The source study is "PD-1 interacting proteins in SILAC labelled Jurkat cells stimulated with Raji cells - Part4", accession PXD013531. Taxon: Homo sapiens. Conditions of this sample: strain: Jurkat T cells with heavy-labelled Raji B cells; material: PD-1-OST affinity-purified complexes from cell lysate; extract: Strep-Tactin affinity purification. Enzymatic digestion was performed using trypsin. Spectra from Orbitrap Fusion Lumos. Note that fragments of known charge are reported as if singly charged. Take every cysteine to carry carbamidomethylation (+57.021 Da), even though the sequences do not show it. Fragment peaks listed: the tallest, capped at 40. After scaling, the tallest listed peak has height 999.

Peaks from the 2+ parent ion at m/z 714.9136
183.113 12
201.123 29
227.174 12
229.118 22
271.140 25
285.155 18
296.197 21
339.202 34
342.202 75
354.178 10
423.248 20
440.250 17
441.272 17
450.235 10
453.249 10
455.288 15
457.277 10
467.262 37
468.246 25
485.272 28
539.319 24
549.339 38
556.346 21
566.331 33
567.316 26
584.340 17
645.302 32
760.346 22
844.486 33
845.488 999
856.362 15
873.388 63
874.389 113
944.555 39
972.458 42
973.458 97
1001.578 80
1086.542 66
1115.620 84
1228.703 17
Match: VTLNGVPAQPLGPR(+10), 0.99
Modifications: a heavy SILAC label on R14 | Formula: C57[13C]6H107N15[15N]4O18 | Precursor mass error: +0.2 ppm | Source protein: Intercellular adhesion molecule 1 (ICAM1, P05362) | Position in protein: 340-353
Labelled peaks: y_8 = 845.488 | y_11 = 1115.620 | y_10 = 1001.578 | y_9 = 944.555 | y_5 = 549.339 | b_5-H2O = 467.262 | y_3 = 339.202 | b_6-H2O = 566.331 | b_2 = 201.123 | b_5 = 485.272 | b_6-NH3 = 567.316 | int. NGV = 271.140 | b_5-NH3 = 468.246 | b_3-H2O = 296.197 | a_6 = 556.346 | y_8++ = 423.248 | int. LNG = 285.155 | y_12 = 1228.703 | b_6 = 584.340 | b_2-H2O = 183.113 | a_5 = 457.277